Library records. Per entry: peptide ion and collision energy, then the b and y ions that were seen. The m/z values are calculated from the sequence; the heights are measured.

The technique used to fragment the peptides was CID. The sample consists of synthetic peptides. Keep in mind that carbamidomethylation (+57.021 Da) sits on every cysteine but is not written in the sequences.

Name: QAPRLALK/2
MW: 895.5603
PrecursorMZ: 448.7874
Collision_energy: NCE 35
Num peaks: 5
147.113 40 y1
375.735 60 b7^2
384.758 20 y7^2
697.472 100 y6
750.462 60 b7

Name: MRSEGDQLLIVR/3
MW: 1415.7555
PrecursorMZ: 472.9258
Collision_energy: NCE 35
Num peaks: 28
175.119 8 y1
250.681 13 y4^2
274.187 19 y2
288.149 5 b2
307.223 10 y5^2
338.640 5 b6^2
371.253 12 y6^2
375.181 4 b3
387.271 91 y3
402.669 24 b7^2
428.766 7 y7^2
457.277 7 y8^2
459.211 100 b8^2
500.355 93 y4
504.223 3 b4
515.753 92 b9^2
521.798 2 y9^2
561.245 4 b5
565.314 4 y10^2
572.295 23 b10^2
613.440 25 y5
621.829 7 b11^2
643.365 10 y11^2
676.272 6 b6
741.498 3 y6
804.331 12 b7
917.415 12 b8
1030.499 1 b9

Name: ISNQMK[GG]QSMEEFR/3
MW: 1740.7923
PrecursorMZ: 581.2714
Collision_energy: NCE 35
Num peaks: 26
175.119 5 y1
201.123 9 b2
226.119 3 y3^2
315.166 3 b3
322.187 45 y2
356.160 6 y5^2
399.676 10 y6^2
408.705 5 b6^2
443.225 16 b4
451.230 20 y3
463.705 29 y7^2
472.735 20 b7^2
516.251 16 b8^2
574.265 19 b5
646.292 8 b10^2
650.295 37 y9^2
711.313 42 y5
714.324 16 y10^2
771.345 57 y11^2
784.348 4 b12^2
798.345 58 y6
814.861 100 y12^2
816.403 31 b6
926.404 21 y7
944.462 6 b7
1031.494 2 b8

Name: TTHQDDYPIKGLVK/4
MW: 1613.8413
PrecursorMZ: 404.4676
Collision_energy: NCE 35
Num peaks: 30
147.113 3 y1
203.103 2 b2
234.614 1 b4^2
246.181 1 y2
252.178 6 y7^3
272.694 2 y5^2
292.127 1 b5^2
306.532 2 y8^3
329.237 2 y6^2
340.162 7 b3
349.641 4 b6^2
359.265 2 y3
377.763 49 y7^2
383.217 1 y10^3
416.287 7 y4
425.903 9 y11^3
431.172 4 b7^2
459.295 23 y8^2
471.589 17 y12^3
479.699 4 b8^2
490.253 2 b13^3
505.272 100 y13^3
516.808 8 y9^2
544.382 4 y5
574.322 5 y10^2
638.351 5 y11^2
685.341 6 b12^2
698.274 2 b6
754.519 1 y7
861.337 2 b7

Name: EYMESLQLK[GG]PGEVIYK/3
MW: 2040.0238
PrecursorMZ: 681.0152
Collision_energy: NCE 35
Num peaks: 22
293.113 1 b2
403.226 22 y7^2
522.329 1 y4
524.295 29 y8^2
553.196 2 b4
580.837 9 y9^2
618.800 7 b9^2
640.228 1 b5
644.867 4 y10^2
651.371 2 y5
667.326 2 b10^2
701.409 3 y11^2
708.393 4 y6
744.925 10 y12^2
753.312 1 b6
805.445 100 y7
809.893 14 b13^2
866.435 1 b14^2
874.966 15 y14^2
881.371 1 b7
956.498 1 y15^2
994.455 4 b8

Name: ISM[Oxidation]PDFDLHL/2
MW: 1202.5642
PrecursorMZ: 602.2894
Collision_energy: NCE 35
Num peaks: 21
201.123 3 b2
269.161 4 y2
322.674 2 y5^2
348.159 9 b3
380.187 2 y6^2
382.245 11 y3
428.714 1 y7^2
445.212 4 b4
497.272 5 y4
502.231 60 y8^2
536.742 70 b9^2
545.747 89 y9^2
560.238 4 b5
644.340 4 y5
707.307 3 b6
759.367 4 y6
822.334 8 b7
856.420 100 y7
1003.455 4 y8
1072.477 6 b9
1090.487 3 y9

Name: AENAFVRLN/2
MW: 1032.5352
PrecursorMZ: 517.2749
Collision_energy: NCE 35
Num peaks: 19
201.087 21 b2
246.145 9 y2
315.130 16 b3
324.695 3 y5^2
360.214 4 y6^2
386.167 70 b4
394.706 21 b7^2
402.246 81 y3
417.235 34 y7^2
451.248 77 b8^2
481.756 23 y8^2
501.314 83 y4
533.235 23 b5
632.304 36 b6
648.383 100 y5
719.420 24 y6
788.405 41 b7
833.463 56 y7
901.489 40 b8

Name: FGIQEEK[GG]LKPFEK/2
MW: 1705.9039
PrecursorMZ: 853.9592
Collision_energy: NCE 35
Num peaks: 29
276.155 4 y2
318.181 2 b3
423.224 6 y3
446.240 3 b4
502.300 12 y7^2
520.277 100 y4
530.277 2 b8^2
575.282 4 b5
594.325 1 b9^2
631.343 5 y9^2
642.851 1 b10^2
648.372 30 y5
695.372 11 y10^2
704.325 6 b6
716.385 1 b11^2
751.914 11 y11^2
761.456 15 y6
780.425 6 y12^2
780.906 22 b12^2
946.463 18 b7
1003.594 15 y7
1059.547 57 b8
1132.636 17 y8
1187.642 39 b9
1261.679 16 y9
1284.695 2 b10
1389.737 3 y10
1431.763 4 b11
1560.806 4 b12

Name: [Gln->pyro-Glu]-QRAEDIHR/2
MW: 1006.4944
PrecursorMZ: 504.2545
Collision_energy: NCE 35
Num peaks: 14
175.119 18 y1
234.614 2 b4^2
268.140 11 b2
312.178 7 y2
339.178 2 b3
370.688 1 y6^2
425.262 90 y3
468.220 11 b4
540.289 13 y4
583.247 100 b5
669.331 4 y5
696.331 13 b6
740.369 19 y6
833.390 32 b7